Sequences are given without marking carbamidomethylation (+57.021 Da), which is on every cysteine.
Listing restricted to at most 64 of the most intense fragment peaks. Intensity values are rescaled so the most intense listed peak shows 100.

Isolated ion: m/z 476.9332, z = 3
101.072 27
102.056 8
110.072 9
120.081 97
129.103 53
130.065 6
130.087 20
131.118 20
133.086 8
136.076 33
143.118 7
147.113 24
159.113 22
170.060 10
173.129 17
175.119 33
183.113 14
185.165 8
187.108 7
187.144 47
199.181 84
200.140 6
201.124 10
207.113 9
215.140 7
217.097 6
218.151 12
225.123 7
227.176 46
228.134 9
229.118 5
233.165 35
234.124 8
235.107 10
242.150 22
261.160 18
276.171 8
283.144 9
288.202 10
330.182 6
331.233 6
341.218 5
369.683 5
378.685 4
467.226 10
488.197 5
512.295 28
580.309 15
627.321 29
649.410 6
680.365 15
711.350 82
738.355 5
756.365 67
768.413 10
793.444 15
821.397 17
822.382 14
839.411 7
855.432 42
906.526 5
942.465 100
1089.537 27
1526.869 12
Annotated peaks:
175.119 y1
288.202 y2
512.295 y4
627.321 y5
756.365 y6
378.685 y6++
855.432 y7
942.465 y8
1089.537 y9
227.176 b2
738.355 y6-H2O
369.683 y6-H2O++
199.181 a2
159.113 internal-SV-CO
187.108 internal-SV
201.124 internal-VE-CO
207.113 internal-FS-CO
217.097 internal-FS-H2O
229.118 internal-VE
233.165 internal-LF-CO
235.107 internal-FS
261.160 internal-LF
102.056 imm E
110.072 imm H
120.081 imm F
Peptide matches:
* LLLFSVEDSHLR (confidence 99%)
Mods: none
Formula: C65H105N17O19
Matched intensity: 54%
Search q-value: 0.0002
Protein: Vacuolar import/degradation Vid27 C-terminal domain-containing protein (Tb08.12O16.390, Q57YE9)
Protein positions: 250-261
Protein's organism: Trypanosoma brucei
Stretches of unproven order: S9-H10

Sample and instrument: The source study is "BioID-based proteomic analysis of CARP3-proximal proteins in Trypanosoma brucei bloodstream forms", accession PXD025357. Sample species: Trypanosoma brucei. Conditions of this sample: material: cells; time: bloodstream form. Proteins were subjected to digestion with trypsin. Instrument: Q Exactive. Fragment peaks have been charge-reduced to 1+ wherever their charge could be determined.